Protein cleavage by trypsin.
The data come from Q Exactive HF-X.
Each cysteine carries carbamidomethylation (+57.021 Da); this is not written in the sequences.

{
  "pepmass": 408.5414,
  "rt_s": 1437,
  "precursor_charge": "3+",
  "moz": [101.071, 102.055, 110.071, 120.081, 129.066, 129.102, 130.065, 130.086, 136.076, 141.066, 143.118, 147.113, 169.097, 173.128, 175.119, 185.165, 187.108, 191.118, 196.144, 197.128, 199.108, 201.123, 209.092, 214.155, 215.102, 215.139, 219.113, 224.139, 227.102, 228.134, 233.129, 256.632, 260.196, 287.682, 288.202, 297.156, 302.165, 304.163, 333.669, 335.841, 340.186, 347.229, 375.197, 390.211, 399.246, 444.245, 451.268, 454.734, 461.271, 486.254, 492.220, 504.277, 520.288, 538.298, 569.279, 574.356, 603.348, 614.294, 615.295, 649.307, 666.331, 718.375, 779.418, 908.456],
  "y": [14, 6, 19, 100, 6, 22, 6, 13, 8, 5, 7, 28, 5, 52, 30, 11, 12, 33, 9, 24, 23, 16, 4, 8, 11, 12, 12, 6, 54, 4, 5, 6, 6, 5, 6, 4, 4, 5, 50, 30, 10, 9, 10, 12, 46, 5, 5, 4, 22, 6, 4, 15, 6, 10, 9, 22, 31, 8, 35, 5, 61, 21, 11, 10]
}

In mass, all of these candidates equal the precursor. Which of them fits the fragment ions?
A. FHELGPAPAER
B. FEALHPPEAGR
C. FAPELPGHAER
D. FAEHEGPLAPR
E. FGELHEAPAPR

FAPELPGHAER, choice C. Matched b and y ions: 3 for A, 1 for B, 12 for C, 2 for D and 1 for E.

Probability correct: 0.90
Assignments:
102.055,immonium E
110.071,immonium H
120.081,immonium F
175.119,y1
191.118,a2
219.113,b2
256.632,y4++
304.163,y2
333.669,y6++
335.841,y9+++
340.186,internal PEL
375.197,y3
390.211,y7++
454.734,y8++
492.220,internal PGHAE
569.279,y5
649.307,y6-NH3
666.331,y6
779.418,y7
908.456,y8